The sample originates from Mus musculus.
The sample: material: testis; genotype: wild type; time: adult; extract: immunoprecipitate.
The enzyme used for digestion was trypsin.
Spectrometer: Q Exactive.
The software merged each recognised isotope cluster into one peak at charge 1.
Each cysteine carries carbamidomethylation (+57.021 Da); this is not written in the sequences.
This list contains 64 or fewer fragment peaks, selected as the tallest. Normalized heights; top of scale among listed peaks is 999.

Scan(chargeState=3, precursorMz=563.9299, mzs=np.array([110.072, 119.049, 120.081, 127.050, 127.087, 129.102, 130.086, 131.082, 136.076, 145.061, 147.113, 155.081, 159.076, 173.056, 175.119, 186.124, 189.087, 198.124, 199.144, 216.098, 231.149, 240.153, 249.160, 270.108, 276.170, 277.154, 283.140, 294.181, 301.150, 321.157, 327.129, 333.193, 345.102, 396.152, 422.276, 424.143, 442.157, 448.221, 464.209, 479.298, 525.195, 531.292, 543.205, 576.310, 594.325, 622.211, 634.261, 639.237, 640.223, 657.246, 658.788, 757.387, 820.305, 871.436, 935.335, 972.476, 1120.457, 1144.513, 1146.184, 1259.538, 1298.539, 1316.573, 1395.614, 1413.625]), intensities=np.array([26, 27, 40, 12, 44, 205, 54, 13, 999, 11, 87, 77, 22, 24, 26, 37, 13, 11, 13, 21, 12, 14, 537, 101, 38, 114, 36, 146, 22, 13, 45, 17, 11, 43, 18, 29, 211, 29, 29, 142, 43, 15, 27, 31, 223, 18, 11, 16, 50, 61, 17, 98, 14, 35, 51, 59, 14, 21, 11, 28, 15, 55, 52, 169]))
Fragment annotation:
120.081: imm(F)
127.087: int(PG-CO)
129.102: y1-H2O
130.086: y1-NH3
136.076: imm(Y)
145.061: int(GD-CO)
147.113: y1
155.081: int(PG)
173.056: int(GD)
186.124: int(GK)
216.098: int(TN)
240.153: y4^2
249.160: a2
270.108: int(PGD)
276.170: y2-H2O
277.154: b2
294.181: y2
301.150: int(N[Deamidated]GK)
327.129: int(PGDG)
333.193: int(GKF)
345.102: int(GDGD)
422.276: y3
442.157: int(PGDGD)
448.221: int(N[Deamidated]GKF)
479.298: y4
543.205: int(PGDGDT)
594.325: y5
658.788: y12^2
757.387: y6
871.436: y7
972.476: y8
1316.573: y12
1395.614: y13-H2O
1413.625: y13
Suggested sequence: IYPGDGDTNYN[Deamidated]GKFK
Match confidence: 99%
Modified residues: deamidation on N11
Calculated monoisotopic mass: 1688.7682 Da
Precursor mass error: -0.2 ppm
Intensity explained: 84%
Observed mass: 1688.768 Da
Residues the ladder does not order: I1-Y2, G4-D7